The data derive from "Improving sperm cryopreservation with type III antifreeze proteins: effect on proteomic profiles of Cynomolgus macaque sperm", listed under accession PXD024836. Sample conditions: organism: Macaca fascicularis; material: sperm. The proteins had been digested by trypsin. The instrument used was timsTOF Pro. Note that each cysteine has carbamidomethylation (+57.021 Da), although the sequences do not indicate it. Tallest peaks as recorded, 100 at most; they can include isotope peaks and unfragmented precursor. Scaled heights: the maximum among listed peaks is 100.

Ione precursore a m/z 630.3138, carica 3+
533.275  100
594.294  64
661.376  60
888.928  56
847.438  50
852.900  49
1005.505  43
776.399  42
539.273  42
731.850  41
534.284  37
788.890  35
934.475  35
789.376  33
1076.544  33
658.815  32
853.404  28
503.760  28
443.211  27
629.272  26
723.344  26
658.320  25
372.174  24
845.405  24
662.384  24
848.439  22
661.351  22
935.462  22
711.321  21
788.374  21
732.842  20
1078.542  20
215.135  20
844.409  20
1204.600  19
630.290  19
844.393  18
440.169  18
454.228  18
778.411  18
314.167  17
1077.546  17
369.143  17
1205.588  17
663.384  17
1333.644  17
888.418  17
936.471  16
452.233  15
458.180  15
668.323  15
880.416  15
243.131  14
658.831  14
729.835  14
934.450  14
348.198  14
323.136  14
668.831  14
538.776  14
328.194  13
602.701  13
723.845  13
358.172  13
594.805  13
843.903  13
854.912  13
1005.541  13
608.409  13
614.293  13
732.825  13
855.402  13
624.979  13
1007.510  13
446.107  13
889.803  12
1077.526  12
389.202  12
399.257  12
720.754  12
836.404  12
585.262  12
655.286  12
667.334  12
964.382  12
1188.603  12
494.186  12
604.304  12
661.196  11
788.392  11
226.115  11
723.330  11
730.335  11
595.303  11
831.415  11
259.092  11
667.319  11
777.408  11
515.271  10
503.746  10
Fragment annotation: 314.167: b(3), 358.172: int. QAAS, 372.174: int. ELE, 443.211: int. AELE, 515.271: y(4)-H2O, 533.275: y(4), 538.776: y(10) 2+, 594.294: y(11)-NH3 2+, 658.320: y(12)-H2O 2+, 658.815: y(12)-NH3 2+, 661.376: y(5), 662.384: y(5) M+1, 663.384: y(5) M+2, 667.334: y(12) 2+, 723.330: y(13)-NH3 2+, 731.850: y(13) 2+, 776.399: y(6), 777.408: y(6) M+1, 788.392: y(14) 2+, 843.903: y(15)-H2O 2+, 844.393: y(15)-NH3 2+, 844.409: y(15)-H2O 2+ M+1, 847.438: y(7), 848.439: y(7) M+1, 852.900: y(15) 2+, 853.404: y(15) 2+ M+1, 888.418: y(16) 2+, 934.475: y(8), 1005.505: y(9), 1076.544: y(10), 1077.546: y(10) M+1, 1078.542: y(10) M+2, 1204.600: y(11), 1333.644: y(12)
ID: LAELEEQAASADKPNFR
Conf.: confident
Chemical formula: C81H129N23O29
Intensity explained: 46%
Bond coverage: 13 of 16
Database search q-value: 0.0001
Measured neutral mass: 1887.920 Da